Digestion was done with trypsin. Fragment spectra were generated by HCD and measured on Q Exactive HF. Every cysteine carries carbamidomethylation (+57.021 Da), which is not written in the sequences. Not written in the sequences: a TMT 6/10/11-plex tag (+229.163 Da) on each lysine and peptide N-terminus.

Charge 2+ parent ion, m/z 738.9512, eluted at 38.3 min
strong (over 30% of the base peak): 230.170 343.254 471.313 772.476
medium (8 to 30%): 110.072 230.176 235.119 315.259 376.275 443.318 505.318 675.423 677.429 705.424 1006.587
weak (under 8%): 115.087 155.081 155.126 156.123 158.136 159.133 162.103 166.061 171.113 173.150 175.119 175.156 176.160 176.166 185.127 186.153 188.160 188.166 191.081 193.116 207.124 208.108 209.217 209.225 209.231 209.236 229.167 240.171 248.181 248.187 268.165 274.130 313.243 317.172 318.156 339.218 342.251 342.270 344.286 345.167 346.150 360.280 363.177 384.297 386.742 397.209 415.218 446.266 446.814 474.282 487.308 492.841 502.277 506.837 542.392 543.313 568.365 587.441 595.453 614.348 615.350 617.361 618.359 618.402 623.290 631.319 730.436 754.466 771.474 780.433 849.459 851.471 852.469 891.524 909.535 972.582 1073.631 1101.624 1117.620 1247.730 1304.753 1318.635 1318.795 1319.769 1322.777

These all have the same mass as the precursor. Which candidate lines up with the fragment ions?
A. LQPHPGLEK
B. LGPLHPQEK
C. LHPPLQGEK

LQPHPGLEK, candidate A. The b and y ion matches total 14 for A, 6 for B and 5 for C.

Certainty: 0.99
Fragment assignments: 110.072 (imm. H), 155.081 (internal PG), 171.113 (internal GL), 207.124 (internal PH-CO), 230.170 (intact tag), 235.119 (internal PH), 268.165 (internal PGL), 315.259 (a1), 343.254 (b1), 363.177 (internal QPH), 376.275 (y1), 386.742 (y5^2), 397.209 (internal PGLE), 443.318 (a2), 446.266 (y6-H2O^2), 471.313 (b2), 487.308 (y2-H2O), 502.277 (internal PHPGL), 505.318 (y2), 568.365 (b3), 618.402 (y3), 631.319 (internal PHPGLE), 675.423 (y4), 677.429 (a4), 705.424 (b4), 730.436 (precursor-NH3^2), 754.466 (y5-H2O), 772.476 (y5), 891.524 (y6-H2O), 909.535 (y6), 972.582 (b7), 1006.587 (y7), 1073.631 (a8), 1101.624 (b8), 1117.620 (y8-NH3)